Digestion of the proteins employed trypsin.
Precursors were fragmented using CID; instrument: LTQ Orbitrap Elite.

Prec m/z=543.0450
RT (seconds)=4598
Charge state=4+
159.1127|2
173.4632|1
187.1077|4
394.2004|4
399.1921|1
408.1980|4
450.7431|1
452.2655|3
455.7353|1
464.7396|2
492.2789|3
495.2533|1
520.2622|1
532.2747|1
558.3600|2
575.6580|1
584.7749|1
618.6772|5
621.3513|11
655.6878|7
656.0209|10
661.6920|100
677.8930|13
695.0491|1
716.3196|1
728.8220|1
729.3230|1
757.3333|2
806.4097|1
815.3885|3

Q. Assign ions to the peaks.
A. 661.6920 (y17+++), 677.8930 (y12++), 621.3513 (y11++), 656.0209 (b17+++), 618.6772 (y16+++), 187.1077 (b2), 408.1980 (b7++), 815.3885 (b7), 452.2655 (y12+++), 464.7396 (b8++), 159.1127 (y3++), 558.3600 (y5), 495.2533 (b13+++), 455.7353 (b8-H2O++), 399.1921 (b7-H2O++), 716.3196 (b6), 806.4097 (b14++), 575.6580 (y15+++)

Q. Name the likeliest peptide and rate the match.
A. SVEERDVINRSPTQLQLGK
Certainty: firm, 99%